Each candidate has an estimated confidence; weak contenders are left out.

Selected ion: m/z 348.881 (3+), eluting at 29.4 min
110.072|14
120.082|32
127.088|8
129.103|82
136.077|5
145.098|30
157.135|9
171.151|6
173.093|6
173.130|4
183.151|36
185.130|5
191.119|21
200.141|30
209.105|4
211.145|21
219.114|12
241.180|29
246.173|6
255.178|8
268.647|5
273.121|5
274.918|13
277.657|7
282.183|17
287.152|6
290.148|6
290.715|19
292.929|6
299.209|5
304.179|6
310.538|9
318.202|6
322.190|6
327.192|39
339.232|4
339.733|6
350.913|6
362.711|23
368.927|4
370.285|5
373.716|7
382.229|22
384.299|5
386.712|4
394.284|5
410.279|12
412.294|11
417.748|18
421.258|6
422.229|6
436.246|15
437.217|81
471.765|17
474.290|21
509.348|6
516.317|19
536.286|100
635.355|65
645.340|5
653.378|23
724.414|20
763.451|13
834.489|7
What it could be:
  PLAKVVFRD [0.99]
Cleavages seen: 7 of 8
Protein match: Large ribosomal subunit protein uL2 (RPL8, P62917)
Residues: 57-65
Species: Homo sapiens
Order taken from the database: R8-D9
Peak identities: y2 (290.148); y3 (437.217); y3++ (219.114); y4 (536.286); y4++ (268.647); y5 (635.355); y6 (763.451); y6++ (382.229); y7 (834.489); y7++ (417.748); y8++ (474.290); b2 (211.145); b3 (282.183); b4 (410.279); b5 (509.348); b5++ (255.178); y2-NH3 (273.121); y6-NH3++ (373.716); b5-H2O++ (246.173); a2 (183.151); int(LA-CO) (157.135); int(LA) (185.130); int(AK) (200.141); int(AKV) (299.209); int(FR) (304.179); int(LAKV) (412.294); F immonium (120.082)

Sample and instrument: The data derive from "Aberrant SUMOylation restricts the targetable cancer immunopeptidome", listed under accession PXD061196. Sample from Homo sapiens. The study asks how aberrant SUMOylation shapes the HLA class-I immunopeptidome of lymphoma and other cancer cells. A panel of lymphoma cell lines was profiled by HLA-I ligandomics, and selected lines were treated with the SUMOylation inhibitor subasumstat (TAK-981), IFN-gamma or both. This deposit holds a single HLA class-I ligand run from one untreated panel cell line. Recorded for this sample: strain: Karpas-1106P; material: cells (cell line); health: primary mediastinal large B-cell lymphoma; extract: HLA class-I bound peptides (W6/32 immunopurification). The workflow contained no protease digestion step. Measured on Q Exactive (HCD).